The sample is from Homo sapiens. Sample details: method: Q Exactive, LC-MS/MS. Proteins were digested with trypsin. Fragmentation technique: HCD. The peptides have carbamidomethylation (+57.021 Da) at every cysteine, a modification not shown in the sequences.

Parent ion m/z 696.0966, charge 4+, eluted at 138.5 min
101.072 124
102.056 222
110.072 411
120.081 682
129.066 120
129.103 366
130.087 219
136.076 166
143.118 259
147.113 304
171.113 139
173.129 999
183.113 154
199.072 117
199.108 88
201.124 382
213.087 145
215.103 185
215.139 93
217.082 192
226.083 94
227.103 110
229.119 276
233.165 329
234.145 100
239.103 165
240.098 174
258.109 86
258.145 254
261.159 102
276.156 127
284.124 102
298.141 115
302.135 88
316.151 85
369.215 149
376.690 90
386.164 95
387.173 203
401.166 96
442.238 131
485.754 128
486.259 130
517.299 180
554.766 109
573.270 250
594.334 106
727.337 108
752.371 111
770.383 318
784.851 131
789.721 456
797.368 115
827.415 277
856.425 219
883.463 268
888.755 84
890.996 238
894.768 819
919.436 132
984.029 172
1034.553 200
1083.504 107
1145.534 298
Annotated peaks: 101.072 is imm(Q), 102.056 is imm(E), 110.072 is imm(H), 129.103 is y1-H2O, 130.087 is y1-NH3, 147.113 is y1, 215.103 is b2, 258.145 is y2-H2O, 276.156 is y2, 284.124 is b3-H2O, 298.141 is int N[Deamidated]SL-H2O, 302.135 is b3, 316.151 is int N[Deamidated]SL, 517.299 is y4, 573.270 is y10++, 789.721 is y21+++, 797.368 is y14-NH3++, 827.415 is y22+++, 856.425 is y23+++, 894.768 is y24+++, 919.436 is y8, 1145.534 is y10
Peptide matches:
1) VN[Deamidated]SLGETAERLIQSHPESAEDLQEK (fairly high, 90%)
Mods: deamidation on N2 | Molecular formula: C116H189N33O46 | Monoisotopic mass: 2780.3464 Da | From protein: Spectrin alpha chain, non-erythrocytic 1 (SPTAN1, Q13813) | Location: 1289-1313 | Order not fixed by the main ion series: G5-H15, P16-E17, S18-D21, L22-Q23